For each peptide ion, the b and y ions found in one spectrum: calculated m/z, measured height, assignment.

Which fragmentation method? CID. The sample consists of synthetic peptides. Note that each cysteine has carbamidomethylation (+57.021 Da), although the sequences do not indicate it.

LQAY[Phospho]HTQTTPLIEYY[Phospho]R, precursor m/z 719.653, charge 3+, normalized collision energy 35
242.150 0.050 = b2
313.187 0.030 = b3
355.631 0.010 = y4++
412.173 0.020 = y5++
418.149 0.060 = y2
461.695 0.030 = b7++
468.715 0.020 = y6++
512.218 0.040 = b8++
517.241 1.000 = y7++
556.217 0.030 = b4
562.742 0.100 = b9++
567.765 0.070 = y8++
581.212 0.180 = y3
611.269 0.080 = b10++
618.289 0.050 = y9++
667.811 0.230 = b11++
682.318 0.100 = y10++
693.276 0.220 = b5
710.255 0.290 = y4
732.842 0.020 = y11++
788.874 0.080 = b13++
794.323 0.020 = b6
801.372 0.040 = y12++
823.339 0.280 = y5
870.406 0.050 = b14++
922.382 0.050 = b7
922.886 0.070 = y13++
936.423 0.080 = y6
958.405 0.540 = y14++
991.920 0.040 = b15++
1022.434 0.020 = y15++
1023.430 0.060 = b8
1033.475 0.530 = y7
1124.477 0.190 = b9
1134.523 0.040 = y8
1235.571 0.040 = y9
1334.614 0.010 = b11

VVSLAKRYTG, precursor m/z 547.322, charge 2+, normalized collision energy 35
199.144 0.080 = b2
286.176 0.060 = b3
348.195 0.030 = y6++
399.260 0.010 = b4
404.737 0.080 = y7++
448.253 1.000 = y8++
459.282 0.040 = b8++
470.297 0.030 = b5
496.251 0.160 = y4
497.788 0.300 = y9++
509.806 0.300 = b9++
624.346 0.180 = y5
695.383 0.280 = y6
754.493 0.040 = b7
808.468 0.080 = y7
895.500 0.420 = y8

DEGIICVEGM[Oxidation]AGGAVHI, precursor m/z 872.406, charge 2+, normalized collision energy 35
245.077 0.020 = b2
269.161 0.070 = y2
302.098 0.160 = b3
368.229 0.030 = y3
415.182 0.210 = b4
439.266 0.050 = y4
496.288 0.140 = y5
528.266 0.170 = b5
553.309 0.220 = y6
608.776 0.070 = y12++
624.346 0.210 = y7
665.318 0.210 = y13++
688.297 0.090 = b6
721.860 0.040 = y14++
750.371 0.180 = y15++
771.382 0.120 = y8
787.365 0.250 = b7
806.858 0.280 = b16++
814.892 0.140 = y16++
828.403 0.800 = y9
916.408 0.190 = b8
957.446 0.650 = y10
973.430 0.060 = b9
1056.514 0.370 = y11
1120.465 0.130 = b10
1191.502 0.160 = b11
1216.545 1.000 = y12
1248.524 0.110 = b12
1305.545 0.050 = b13
1329.629 0.530 = y13
1376.582 0.060 = b14
1475.651 0.100 = b15

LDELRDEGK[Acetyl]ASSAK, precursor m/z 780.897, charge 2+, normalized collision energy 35
305.182 0.050 = y3
358.161 0.020 = b3
392.214 0.090 = y4
463.251 0.130 = y5
464.722 0.020 = b8++
545.778 0.020 = y10++
549.775 0.030 = b9++
585.293 0.030 = b10++
602.320 0.390 = y11++
627.346 0.050 = b5
628.810 0.030 = b11++
633.357 0.030 = y6
666.841 1.000 = y12++
672.326 0.020 = b12++
690.378 0.170 = y7
707.844 0.010 = b13++
724.355 0.040 = y13++
742.373 0.200 = b6
819.421 0.190 = y8
871.416 0.160 = b7
928.437 0.030 = b8
934.448 0.090 = y9
1090.549 0.020 = y10
1098.543 0.210 = b9
1169.580 0.190 = b10
1256.612 0.110 = b11
1343.644 0.080 = b12
1414.681 0.170 = b13